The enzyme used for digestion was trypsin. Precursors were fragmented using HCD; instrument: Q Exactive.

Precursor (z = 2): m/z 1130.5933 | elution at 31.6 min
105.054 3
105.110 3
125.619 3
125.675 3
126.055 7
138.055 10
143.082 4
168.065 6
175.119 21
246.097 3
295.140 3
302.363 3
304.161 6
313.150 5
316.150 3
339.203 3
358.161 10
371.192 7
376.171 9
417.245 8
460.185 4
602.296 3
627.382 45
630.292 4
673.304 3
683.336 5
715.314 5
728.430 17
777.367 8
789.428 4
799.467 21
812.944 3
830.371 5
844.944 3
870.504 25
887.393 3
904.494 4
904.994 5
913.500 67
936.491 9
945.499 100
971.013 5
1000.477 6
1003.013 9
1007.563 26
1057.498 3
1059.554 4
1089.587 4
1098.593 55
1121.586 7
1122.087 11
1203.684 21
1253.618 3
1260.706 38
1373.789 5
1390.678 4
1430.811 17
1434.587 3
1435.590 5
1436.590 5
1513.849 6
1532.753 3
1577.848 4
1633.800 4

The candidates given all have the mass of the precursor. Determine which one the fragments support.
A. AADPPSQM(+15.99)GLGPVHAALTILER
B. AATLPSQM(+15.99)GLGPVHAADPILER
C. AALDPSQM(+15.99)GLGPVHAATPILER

The answer is C.

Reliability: 99%
Fragment matches: 175.119 y1; 304.161 y2; 417.245 y3; 627.382 y5; 728.430 y6; 799.467 y7; 870.504 y8; 1007.563 y9; 1203.684 y11; 1260.706 y12; 1373.789 y13; 1430.811 y14; 1577.848 y15; 789.428 y15²⁺; 945.499 y18²⁺; 1003.013 y19²⁺; 1059.554 y20²⁺; 143.082 b2; 371.192 b4; 683.336 b7; 830.371 b8; 887.393 b9; 1000.477 b10; 1057.498 b11; 1253.618 b13; 1390.678 b14; 1532.753 b16; 1633.800 b17; 1513.849 y15-CH4SO; 844.944 y16-NH3²⁺; 913.500 y18-CH4SO²⁺; 936.491 y18-H2O²⁺; 971.013 y19-CH4SO²⁺; 1098.593 prec-CH4SO²⁺; 1121.586 prec-H2O²⁺; 1122.087 prec-NH3²⁺; 295.140 PSQ-H2O internal; 313.150 PSQ internal; 460.185 PSQM(+15.99) internal; 630.292 PSQM(+15.99)GL internal